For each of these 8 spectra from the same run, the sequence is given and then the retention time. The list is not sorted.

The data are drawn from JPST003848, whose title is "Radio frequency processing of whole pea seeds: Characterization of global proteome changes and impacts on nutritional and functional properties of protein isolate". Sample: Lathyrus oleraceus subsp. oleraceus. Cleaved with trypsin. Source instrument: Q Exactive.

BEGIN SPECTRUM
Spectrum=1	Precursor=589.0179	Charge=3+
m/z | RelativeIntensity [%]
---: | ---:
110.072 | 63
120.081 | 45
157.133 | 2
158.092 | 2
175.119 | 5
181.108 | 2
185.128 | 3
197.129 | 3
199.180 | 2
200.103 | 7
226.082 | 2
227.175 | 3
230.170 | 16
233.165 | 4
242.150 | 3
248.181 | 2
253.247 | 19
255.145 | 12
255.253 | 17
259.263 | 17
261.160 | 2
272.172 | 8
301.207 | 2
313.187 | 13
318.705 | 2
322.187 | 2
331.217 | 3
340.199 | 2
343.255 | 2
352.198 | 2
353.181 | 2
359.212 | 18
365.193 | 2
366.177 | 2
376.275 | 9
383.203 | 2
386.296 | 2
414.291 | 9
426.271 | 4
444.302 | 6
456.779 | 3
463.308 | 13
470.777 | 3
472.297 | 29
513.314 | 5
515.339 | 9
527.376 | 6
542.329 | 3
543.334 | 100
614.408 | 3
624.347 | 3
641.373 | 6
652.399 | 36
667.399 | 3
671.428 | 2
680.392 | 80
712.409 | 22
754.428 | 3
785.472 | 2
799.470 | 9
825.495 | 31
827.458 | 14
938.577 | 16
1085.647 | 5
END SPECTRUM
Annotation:
y(1)	175.119
y(2)	272.172
y(4)	513.314
y(5)	641.373
y(6)	712.409
y(7)	825.495
y(8)	938.577
y(9)	1085.647
b(1)	359.212
b(2)	472.297
b(3)	543.334
b(4)	680.392
b(5)	827.458
b(6) 2+	470.777
y(1)-NH3	158.092
y(2)-NH3	255.145
y(3)-NH3	383.203
y(5)-NH3	624.347
a(1)	331.217
a(2)	444.302
a(3)	515.339
a(4)	652.399
a(5)	799.470
int IA-CO	157.133
int IA	185.128
int IL-CO	199.180
int AQ	200.103
int IL	227.175
int FI-CO	233.165
int QI	242.150
int FI	261.160
int LAQ	313.187
int IAH	322.187
int ILAQ	426.271
immonium H	110.072
immonium F	120.081
cleaved tag	230.170
Candidates, best first:
- [+229.1629]-EIAHFILAQIQPR | very high, 99%
Recorded at 67.7 min

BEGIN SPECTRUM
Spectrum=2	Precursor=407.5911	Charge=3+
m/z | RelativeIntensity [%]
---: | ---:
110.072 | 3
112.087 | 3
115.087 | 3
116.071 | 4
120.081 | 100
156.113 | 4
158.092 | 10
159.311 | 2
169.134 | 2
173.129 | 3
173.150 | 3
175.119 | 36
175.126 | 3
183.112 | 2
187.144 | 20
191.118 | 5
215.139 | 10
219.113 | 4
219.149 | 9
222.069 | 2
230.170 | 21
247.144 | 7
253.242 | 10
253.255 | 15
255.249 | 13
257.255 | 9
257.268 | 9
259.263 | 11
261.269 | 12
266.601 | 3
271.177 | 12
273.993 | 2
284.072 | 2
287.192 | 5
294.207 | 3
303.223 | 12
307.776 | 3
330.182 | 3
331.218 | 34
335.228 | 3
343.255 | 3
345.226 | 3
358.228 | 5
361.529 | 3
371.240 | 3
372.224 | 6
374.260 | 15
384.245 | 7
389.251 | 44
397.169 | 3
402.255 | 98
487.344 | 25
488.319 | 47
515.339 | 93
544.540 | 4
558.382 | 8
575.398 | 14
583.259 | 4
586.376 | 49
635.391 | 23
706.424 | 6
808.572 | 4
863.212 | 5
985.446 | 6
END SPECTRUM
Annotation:
y(1)	175.119
y(3)	389.251
y(4)	488.319
y(5)	635.391
y(6)	706.424
b(1)	331.218
b(2)	402.255
b(3)	515.339
b(4)	586.376
y(1)-NH3	158.092
y(2)-NH3	271.177
y(3)-H2O	371.240
y(3)-NH3	372.224
b(2)-H2O	384.245
a(1)	303.223
a(2)	374.260
a(3)	487.344
a(4)	558.382
int TL-CO	187.144
int AF-CO	191.118
int TL	215.139
int AF	219.113
int FV-CO	219.149
int FV	247.144
immonium R-NH3	112.087
immonium F	120.081
cleaved tag	230.170
Candidates, best first:
- [+229.1629]-TALAFVTLR | very high, 99%
Recorded at 62.0 min

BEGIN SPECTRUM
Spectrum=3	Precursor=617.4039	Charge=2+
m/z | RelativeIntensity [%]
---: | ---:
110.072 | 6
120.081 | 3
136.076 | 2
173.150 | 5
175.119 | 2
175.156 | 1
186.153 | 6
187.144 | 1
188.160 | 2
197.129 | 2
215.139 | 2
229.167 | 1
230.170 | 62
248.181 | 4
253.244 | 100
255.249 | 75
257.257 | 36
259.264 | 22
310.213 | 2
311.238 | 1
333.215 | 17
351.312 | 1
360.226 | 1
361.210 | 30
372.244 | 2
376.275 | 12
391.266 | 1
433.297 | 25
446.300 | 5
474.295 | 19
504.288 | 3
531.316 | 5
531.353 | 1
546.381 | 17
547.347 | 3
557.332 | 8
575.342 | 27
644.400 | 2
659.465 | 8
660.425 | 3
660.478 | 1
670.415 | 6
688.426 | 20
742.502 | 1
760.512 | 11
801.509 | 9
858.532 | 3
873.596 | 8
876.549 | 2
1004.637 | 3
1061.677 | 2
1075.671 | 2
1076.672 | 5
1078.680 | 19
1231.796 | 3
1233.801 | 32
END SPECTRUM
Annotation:
y(1)	376.275
y(2)	433.297
y(3)	546.381
y(4)	659.465
y(5)	760.512
y(6)	873.596
b(1)	361.210
b(2)	474.295
b(3)	575.342
b(4)	688.426
b(5)	801.509
b(6)	858.532
y(5)-H2O	742.502
y(5)-NH3 2+	372.244
b(3)-H2O	557.332
b(4)-H2O	670.415
a(1)	333.215
a(2)	446.300
a(3)	547.347
precursor	1233.801
cleaved tag	230.170
Candidates, best first:
- [+229.1629]-MLTLLGK[+229.1629] | very high, 99%
Recorded at 66.7 min

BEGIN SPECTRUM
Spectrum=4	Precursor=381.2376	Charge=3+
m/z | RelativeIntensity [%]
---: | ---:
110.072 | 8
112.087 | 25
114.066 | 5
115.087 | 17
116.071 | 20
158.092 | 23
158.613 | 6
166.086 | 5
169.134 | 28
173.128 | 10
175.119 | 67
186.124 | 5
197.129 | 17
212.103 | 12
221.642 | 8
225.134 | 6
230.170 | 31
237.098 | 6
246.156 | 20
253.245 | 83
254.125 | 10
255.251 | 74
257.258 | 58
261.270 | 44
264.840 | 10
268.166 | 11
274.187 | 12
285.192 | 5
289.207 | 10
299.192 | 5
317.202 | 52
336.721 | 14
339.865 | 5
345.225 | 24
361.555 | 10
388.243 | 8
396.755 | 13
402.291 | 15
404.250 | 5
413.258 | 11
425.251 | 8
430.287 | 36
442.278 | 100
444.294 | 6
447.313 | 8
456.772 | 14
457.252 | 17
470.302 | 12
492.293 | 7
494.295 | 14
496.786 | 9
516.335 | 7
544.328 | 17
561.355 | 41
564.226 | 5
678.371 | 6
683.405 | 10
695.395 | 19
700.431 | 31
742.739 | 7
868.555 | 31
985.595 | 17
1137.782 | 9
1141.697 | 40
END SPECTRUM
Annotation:
y(1)	175.119
y(2)	246.156
y(3)	345.225
y(4)	442.278
y(4) 2+	221.642
y(7) 2+	413.258
b(1)	317.202
b(2)	430.287
b(3)	544.328
b(4)	700.431
y(1)-NH3	158.092
y(4)-NH3	425.251
y(6)-NH3	695.395
b(4)-NH3	683.405
a(1)	289.207
a(2)	402.291
a(3)	516.335
precursor	1141.697
int PVA	268.166
immonium R-NH3	112.087
cleaved tag	230.170
Candidates, best first:
- [+229.1629]-SLNRPVAR | very high, 99%
Recorded at 14.3 min

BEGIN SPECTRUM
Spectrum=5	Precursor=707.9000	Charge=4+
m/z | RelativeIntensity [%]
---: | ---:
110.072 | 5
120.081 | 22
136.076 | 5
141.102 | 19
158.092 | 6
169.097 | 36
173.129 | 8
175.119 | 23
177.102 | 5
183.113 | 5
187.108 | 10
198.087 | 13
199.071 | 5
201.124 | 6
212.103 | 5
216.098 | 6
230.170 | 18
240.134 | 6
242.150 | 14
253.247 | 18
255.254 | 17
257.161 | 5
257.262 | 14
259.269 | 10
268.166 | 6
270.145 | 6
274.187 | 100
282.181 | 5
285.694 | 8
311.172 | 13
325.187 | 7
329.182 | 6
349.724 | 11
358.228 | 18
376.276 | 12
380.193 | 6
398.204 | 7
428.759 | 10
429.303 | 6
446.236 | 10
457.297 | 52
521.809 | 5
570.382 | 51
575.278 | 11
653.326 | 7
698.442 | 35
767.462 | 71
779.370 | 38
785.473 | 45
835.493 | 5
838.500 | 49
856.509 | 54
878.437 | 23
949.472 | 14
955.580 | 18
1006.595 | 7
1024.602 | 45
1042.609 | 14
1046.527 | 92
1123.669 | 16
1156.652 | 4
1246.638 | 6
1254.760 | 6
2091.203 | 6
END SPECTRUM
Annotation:
y(1)	175.119
y(2)	274.187
y(4)	446.236
y(5)	575.278
y(7)	779.370
y(8)	878.437
y(9)	949.472
y(10)	1046.527
y(12)	1246.638
b(1)	358.228
b(2)	457.297
b(3)	570.382
b(4)	698.442
b(5)	785.473
b(6)	856.509
b(7)	955.580
b(8)	1042.609
b(10)	1254.760
y(1)-NH3	158.092
y(2)-NH3	257.161
b(5)-H2O	767.462
b(6)-H2O	838.500
b(8)-H2O	1024.602
b(9)-H2O	1123.669
a(2)	429.303
int PA-CO	141.102
int PA	169.097
int SL-CO	173.129
int SL-H2O	183.113
int VS	187.108
int QS-H2O	198.087
int SL	201.124
int QS	216.098
int LQ	242.150
int PAV	268.166
int IPA	282.181
int LQS-H2O	311.172
int PAVG	325.187
int LQS	329.182
immonium F	120.081
cleaved tag	230.170
Candidates, best first:
- [+229.1629]-QVLQSAVSVLQSLSIPAVGFEGDVR | very high, 99%
Recorded at 101.5 min

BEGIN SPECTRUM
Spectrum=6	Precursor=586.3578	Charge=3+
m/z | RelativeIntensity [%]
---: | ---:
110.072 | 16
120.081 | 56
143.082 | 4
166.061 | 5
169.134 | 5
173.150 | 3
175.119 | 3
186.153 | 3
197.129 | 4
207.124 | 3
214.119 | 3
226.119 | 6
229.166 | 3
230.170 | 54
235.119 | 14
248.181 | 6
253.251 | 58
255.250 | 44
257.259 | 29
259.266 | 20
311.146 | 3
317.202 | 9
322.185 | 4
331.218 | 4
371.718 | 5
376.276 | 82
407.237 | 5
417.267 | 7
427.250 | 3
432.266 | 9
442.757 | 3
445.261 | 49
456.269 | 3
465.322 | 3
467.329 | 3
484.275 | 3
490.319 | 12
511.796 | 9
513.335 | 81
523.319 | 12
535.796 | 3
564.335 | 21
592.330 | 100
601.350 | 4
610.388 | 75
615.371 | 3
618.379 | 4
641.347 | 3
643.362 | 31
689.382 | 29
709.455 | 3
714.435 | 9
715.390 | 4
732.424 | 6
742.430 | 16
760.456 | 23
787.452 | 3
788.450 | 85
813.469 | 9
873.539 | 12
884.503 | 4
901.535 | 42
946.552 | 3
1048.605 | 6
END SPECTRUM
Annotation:
y(1)	376.276
y(2)	513.335
y(3)	610.388
y(4)	709.455
b(1)	317.202
b(2)	445.261
b(3)	592.330
b(4)	689.382
b(5)	788.450
b(6)	901.535
b(7)	1048.605
b(2)-H2O	427.250
b(6)-NH3	884.503
a(2)	417.267
a(3)	564.335
a(5)	760.456
a(6)	873.539
int PV-CO	169.134
int PV	197.129
int PH-CO	207.124
int PH	235.119
immonium H	110.072
immonium F	120.081
cleaved tag	230.170
Candidates, best first:
- [+229.1629]-SQFPVLFVPHK[+229.1629] | very high, 99%
Likely also present: [+229.1629]-TTPGGVAATMAAAATLNQNK[+229.1629], 4+, precursor 587.33. Ions: b(2) 432.266, y(2) 490.319, y(3) 618.379, b(5) 643.362, y(4) 732.424, b(6) 742.430, b(7) 813.469, y(6) 946.552
Recorded at 62.9 min

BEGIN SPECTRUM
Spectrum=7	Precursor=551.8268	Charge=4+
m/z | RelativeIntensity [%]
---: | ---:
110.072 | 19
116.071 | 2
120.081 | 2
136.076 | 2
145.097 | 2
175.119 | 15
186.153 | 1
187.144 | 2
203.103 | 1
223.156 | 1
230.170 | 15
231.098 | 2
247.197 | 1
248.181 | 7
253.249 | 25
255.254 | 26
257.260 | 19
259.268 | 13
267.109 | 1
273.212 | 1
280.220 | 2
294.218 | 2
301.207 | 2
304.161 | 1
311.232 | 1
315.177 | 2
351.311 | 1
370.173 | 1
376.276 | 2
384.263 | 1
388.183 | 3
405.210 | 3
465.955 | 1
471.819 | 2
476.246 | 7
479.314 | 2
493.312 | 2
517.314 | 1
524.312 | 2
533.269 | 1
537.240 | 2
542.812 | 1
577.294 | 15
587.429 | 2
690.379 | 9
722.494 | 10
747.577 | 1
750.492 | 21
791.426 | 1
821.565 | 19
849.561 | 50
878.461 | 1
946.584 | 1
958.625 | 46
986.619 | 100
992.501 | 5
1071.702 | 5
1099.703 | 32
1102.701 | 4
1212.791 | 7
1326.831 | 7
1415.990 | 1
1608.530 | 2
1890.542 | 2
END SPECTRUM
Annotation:
y(1)	175.119
y(2)	304.161
y(3)	405.210
y(4)	476.246
y(5)	577.294
y(6)	690.379
y(7)	791.426
y(8)	878.461
y(9)	992.501
b(1)	587.429
b(1) 2+	294.218
b(2)	750.492
b(3)	849.561
b(4)	986.619
b(5)	1099.703
b(6)	1212.791
b(7)	1326.831
y(3)-NH3	388.183
a(2)	722.494
a(3)	821.565
a(4)	958.625
a(5)	1071.702
int TE-CO	203.103
int TE	231.098
immonium H	110.072
immonium Y	136.076
cleaved tag	230.170
Candidates, best first:
- [+229.1629]-K[+229.1629]YVHLLNSTLTATER | very high, 99%
Recorded at 50.6 min

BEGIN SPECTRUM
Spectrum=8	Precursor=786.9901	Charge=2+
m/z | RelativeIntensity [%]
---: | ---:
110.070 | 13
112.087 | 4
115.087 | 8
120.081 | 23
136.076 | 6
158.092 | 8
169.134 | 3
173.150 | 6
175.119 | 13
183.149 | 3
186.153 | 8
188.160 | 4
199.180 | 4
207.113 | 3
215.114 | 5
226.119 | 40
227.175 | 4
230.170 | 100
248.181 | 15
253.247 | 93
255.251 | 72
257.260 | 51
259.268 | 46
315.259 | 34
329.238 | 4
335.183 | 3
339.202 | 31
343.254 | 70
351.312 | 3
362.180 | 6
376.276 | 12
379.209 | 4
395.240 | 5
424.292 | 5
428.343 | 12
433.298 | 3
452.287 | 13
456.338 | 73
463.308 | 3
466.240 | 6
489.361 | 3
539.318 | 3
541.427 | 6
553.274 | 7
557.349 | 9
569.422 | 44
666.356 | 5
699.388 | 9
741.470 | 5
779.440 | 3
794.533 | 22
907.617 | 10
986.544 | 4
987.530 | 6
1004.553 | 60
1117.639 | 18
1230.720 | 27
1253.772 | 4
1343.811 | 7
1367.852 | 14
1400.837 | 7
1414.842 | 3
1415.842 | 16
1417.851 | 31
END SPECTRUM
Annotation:
y(1)	175.119
y(3)	379.209
y(4)	466.240
y(5)	553.274
y(6)	666.356
y(7)	779.440
y(9)	1004.553
y(10)	1117.639
y(11)	1230.720
b(1)	343.254
b(2)	456.338
b(3)	569.422
b(5)	794.533
b(6)	907.617
y(1)-NH3	158.092
y(2)-NH3	215.114
y(3)-NH3	362.180
y(9)-H2O	986.544
y(9)-NH3	987.530
a(1)	315.259
a(2)	428.343
a(3)	541.427
int LL-CO	199.180
int PQ	226.119
int LL	227.175
int LPQ	339.202
int LLPQ	452.287
int PQIIS	539.318
immonium R-NH3	112.087
immonium F	120.081
cleaved tag	230.170
Candidates, best first:
- [+229.1629]-LLLPQIISSFGR | very high, 99%
Recorded at 87.4 min